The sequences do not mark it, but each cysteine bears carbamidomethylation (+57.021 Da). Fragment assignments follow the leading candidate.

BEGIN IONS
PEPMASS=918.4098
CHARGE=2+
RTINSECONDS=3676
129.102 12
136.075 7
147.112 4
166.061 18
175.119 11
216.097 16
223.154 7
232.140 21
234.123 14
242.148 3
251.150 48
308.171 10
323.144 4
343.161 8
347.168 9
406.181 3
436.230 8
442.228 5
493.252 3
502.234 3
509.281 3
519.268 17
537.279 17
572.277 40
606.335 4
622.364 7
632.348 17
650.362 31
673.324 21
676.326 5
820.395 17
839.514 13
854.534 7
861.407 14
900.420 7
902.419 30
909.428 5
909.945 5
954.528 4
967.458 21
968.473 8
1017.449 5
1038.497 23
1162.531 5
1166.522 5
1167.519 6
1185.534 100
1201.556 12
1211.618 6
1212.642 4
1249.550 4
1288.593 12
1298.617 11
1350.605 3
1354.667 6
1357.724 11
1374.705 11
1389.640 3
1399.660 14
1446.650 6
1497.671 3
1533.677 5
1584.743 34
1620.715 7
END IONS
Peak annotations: 136.075: imm. Y; 175.119: y1; 216.097: b2; 232.140: y2; 347.168: y3; 572.277: y5; 673.324: y6; 820.395: y7; 967.458: y8; 1038.497: y9; 1201.556: y10; 1288.593: y11; 1389.640: y12; 1446.650: y13; 1533.677: y14; 1620.715: y15
Best candidate: SQSSGTSYAFFTPQN[Deamidated]GR
How sure: 99%
Elemental formula: C79H114N22O29
Calculated monoisotopic mass: 1834.8122 Da
Matched intensity: 29%
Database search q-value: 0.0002
Taxon: Nasonia vitripennis
Observed mass: 1834.805 Da
Order not shown by the fragments: S1-Q2, P13-Q14

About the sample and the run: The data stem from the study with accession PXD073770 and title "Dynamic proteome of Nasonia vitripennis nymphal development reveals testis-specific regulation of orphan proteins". Sample source (organism): Nasonia vitripennis. Digest: trypsin. The data come from Q Exactive HF.